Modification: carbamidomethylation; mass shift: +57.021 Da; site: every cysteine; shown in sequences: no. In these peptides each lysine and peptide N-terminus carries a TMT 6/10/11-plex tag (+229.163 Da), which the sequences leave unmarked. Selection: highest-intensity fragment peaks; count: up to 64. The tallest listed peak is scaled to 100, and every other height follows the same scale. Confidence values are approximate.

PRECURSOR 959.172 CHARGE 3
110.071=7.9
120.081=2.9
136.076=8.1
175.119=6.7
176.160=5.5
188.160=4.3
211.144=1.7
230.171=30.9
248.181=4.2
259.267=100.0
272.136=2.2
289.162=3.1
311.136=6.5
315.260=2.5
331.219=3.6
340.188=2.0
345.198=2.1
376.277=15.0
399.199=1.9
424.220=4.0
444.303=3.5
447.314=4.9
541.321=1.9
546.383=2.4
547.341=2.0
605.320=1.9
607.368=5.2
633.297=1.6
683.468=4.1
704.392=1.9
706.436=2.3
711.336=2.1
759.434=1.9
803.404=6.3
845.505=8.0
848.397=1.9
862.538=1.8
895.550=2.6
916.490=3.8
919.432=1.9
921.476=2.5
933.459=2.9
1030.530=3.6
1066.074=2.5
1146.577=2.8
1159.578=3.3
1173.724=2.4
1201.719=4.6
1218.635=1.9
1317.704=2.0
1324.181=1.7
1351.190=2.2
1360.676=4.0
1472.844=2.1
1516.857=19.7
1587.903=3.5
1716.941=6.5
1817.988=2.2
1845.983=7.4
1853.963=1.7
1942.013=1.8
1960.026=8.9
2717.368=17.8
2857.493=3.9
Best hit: TIYVRPLEVTDAEENLGLQSENR - 99%
Modified residues: only the fixed ones; Chemical formula: C121[13C]4H204N33[15N]O43; Share of listed intensity explained: 40%; Bond coverage: 15 of 22; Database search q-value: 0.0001; Order not fixed by the main ion series: P6-E8, V9-D11, G17-L18, Q19-E21
Peak annotations:
imm. Y	136.076
y1	175.119
whole tag	230.171
y2-NH3	272.136
y2	289.162
b1	331.219
internal PLE	340.188
b2	444.303
b3	607.368
y5	633.297
b4	706.436
y7	803.404
b5-NH3	845.505
b5	862.538
y8	916.490
y9	1030.530
y10	1159.578
a8	1173.724
b8	1201.719
b22^2	1351.190
b11	1516.857
b12	1587.903
b13	1716.941
a14	1817.988
b14	1845.983
b15-H2O	1942.013
b15	1960.026

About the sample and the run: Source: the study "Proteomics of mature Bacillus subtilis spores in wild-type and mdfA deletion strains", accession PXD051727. Organism: Bacillus subtilis PY79. Sample conditions: strain: PY79; material: mature spores; extract: high pH reversed-phase peptide fraction; fraction: 3. Enzyme: trypsin. For these measurements the instrument was Orbitrap Fusion.